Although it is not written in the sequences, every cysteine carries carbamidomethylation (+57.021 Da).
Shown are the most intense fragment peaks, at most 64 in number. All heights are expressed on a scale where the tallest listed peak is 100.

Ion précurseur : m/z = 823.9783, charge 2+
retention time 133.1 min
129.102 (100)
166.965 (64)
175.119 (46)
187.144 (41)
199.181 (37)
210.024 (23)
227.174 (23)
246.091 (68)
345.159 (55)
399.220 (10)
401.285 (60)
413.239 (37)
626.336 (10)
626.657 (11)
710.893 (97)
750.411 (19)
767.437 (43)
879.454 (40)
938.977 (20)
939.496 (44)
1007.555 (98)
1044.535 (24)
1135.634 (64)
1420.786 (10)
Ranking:
1. ILGEVKKEYADILR	0.50
2. ILGEVKKEYADLLR	0.50
The I/L forms fit the peaks equally well.
Observed mass: 1645.942 Da
Fragment assignments (best match):
- 175.119: y1
- 401.285: y3
- 750.411: y6
- 879.454: y7
- 1007.555: y8
- 1135.634: y9
- 1420.786: y12
- 710.893: y12++
- 767.437: y13++
- 227.174: b2
- 413.239: b4
- 199.181: a2
- 399.220: internal LGEV

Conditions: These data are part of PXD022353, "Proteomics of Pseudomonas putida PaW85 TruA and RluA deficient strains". Organism: Pseudomonas putida KT2440. Conditions of this sample: strain: PaW85 (KT2440 isogenic); material: whole cells; genotype: truA deletion; medium: M9 glucose + casamino acids; time: mid-log phase. Enzyme: trypsin. Acquired on LTQ Orbitrap XL.